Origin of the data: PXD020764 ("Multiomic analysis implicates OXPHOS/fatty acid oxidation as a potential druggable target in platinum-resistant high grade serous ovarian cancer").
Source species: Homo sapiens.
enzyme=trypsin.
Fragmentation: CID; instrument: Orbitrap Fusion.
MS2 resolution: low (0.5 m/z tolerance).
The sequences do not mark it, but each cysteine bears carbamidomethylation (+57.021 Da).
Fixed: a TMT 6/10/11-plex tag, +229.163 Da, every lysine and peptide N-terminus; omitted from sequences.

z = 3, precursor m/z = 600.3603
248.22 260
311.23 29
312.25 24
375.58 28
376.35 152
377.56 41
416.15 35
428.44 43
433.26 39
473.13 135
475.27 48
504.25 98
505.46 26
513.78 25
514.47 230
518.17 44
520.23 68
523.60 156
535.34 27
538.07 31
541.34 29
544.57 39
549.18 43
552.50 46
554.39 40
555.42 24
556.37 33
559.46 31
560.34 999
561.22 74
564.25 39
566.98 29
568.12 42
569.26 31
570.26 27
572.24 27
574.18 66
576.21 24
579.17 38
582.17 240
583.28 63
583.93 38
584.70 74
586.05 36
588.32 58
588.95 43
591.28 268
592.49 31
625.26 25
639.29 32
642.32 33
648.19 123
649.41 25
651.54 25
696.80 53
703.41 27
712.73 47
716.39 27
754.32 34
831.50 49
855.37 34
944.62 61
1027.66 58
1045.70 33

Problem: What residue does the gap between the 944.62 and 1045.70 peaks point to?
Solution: Between the peaks lies a gap of 101.08, matching threonine (T), for which the residue mass is 101.05.

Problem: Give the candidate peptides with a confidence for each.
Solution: LVEFLITYSQK (0.99)

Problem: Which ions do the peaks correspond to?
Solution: y1 376.35 | b6++ 473.13 | y2 504.25 | b7-H2O++ 514.47 | b7++ 523.60 | y7++ 541.34 | y3 591.28 | b9++ 648.19 | y4 754.32 | b5 831.50 | y5 855.37 | b6 944.62 | b7 1045.70